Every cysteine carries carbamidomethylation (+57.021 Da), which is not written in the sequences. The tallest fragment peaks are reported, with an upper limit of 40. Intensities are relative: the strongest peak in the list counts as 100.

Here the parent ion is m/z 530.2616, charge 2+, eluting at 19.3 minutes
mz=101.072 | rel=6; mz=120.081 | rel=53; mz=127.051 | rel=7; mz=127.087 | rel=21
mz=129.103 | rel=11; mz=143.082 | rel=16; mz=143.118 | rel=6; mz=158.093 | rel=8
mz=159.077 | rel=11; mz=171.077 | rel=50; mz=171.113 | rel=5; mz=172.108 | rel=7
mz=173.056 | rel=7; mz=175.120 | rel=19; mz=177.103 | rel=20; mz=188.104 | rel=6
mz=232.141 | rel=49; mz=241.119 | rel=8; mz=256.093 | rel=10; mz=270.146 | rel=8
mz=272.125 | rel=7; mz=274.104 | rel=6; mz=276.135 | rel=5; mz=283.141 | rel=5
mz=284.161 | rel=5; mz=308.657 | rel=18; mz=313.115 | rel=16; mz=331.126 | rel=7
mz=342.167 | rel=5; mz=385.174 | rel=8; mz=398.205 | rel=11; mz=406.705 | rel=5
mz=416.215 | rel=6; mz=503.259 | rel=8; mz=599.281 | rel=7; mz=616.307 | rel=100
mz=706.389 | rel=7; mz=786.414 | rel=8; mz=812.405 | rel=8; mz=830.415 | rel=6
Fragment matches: y1 +R at 175.120; y2 +G at 232.141; y5 +GVD at 503.259; y6 +P(+15.99) at 616.307; y6^2 at 308.657; y8 +GL at 786.414; b2 +GD at 173.056; b3 +T at 274.104; b4 +G at 331.126; y1-NH3 at 158.093; y6-NH3 at 599.281; b3-H2O at 256.093; b4-H2O at 313.115; P(+15.99)G-CO internal at 143.082; GL-CO internal at 143.118; TG internal at 159.077; P(+15.99)G internal at 171.077; GL internal at 171.113; P(+15.99)GV internal at 270.146; GVD internal at 272.125; GLP(+15.99) internal at 284.161; P(+15.99)GVD internal at 385.174
Proposed peptides:
#1 GDTGLP(+15.99)GVDGR (confidence 0.90)
Modified residues: oxidation on P6
Cleavages seen: 7 of 10
From protein: Collagen alpha-1(IX) chain (COL9A1, P20849)
Location: 535-545
Order not fixed by the main ion series: G1-D2, G7-D9

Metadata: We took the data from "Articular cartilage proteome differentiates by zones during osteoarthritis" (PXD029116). The origin of the sample is Homo sapiens. Sample details: material: articular cartilage; extract: deep zone. The proteins were cleaved with trypsin. Acquired on Q Exactive.